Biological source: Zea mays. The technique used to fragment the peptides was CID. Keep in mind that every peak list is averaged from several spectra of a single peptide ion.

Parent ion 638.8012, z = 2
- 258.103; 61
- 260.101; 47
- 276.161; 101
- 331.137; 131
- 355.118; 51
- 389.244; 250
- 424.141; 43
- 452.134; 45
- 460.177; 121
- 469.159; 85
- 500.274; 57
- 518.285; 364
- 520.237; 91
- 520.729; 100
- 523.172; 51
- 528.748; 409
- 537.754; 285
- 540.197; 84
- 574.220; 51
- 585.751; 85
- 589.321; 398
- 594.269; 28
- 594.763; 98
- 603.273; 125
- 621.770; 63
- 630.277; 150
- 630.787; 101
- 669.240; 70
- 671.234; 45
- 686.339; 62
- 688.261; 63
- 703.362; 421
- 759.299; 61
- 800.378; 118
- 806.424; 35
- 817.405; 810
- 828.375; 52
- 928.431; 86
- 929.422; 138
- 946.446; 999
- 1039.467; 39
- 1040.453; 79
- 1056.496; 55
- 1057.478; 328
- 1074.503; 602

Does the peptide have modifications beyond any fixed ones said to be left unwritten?
None.

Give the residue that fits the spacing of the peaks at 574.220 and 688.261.
The gap comes to 114.041. The residue that fits is asparagine (N), residue mass 114.043.

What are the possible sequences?
1) AMQENNAELTR, probability 99%

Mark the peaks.
258.103 → QE internal
260.101 → MQ internal
276.161 → y(2)
331.137 → b(3)
389.244 → y(3)
460.177 → b(4)
500.274 → y(4)-18
518.285 → y(4)
528.748 → y(9)-18(2+)
537.754 → y(9)(2+)
574.220 → b(5)
589.321 → y(5)
594.269 → y(10)-18(2+)
594.763 → y(10)-17(2+)
603.273 → y(10)(2+)
630.277 → parent-17(2+)
630.787 → parent-17(2+) isotope
671.234 → b(6)-17
686.339 → y(6)-17
688.261 → b(6)
703.362 → y(6)
759.299 → b(7)
800.378 → y(7)-17
817.405 → y(7)
928.431 → y(8)-18
929.422 → y(8)-17
946.446 → y(8)
1056.496 → y(9)-18
1057.478 → y(9)-17
1074.503 → y(9)

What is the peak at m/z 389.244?
The identity of the m/z 389.244 peak is y(3): the last 3 residues (LTR), charge 1+.

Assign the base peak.
The ion y(8) accounts for m/z 946.446: the last 8 residues (ENNAELTR), charge 1+.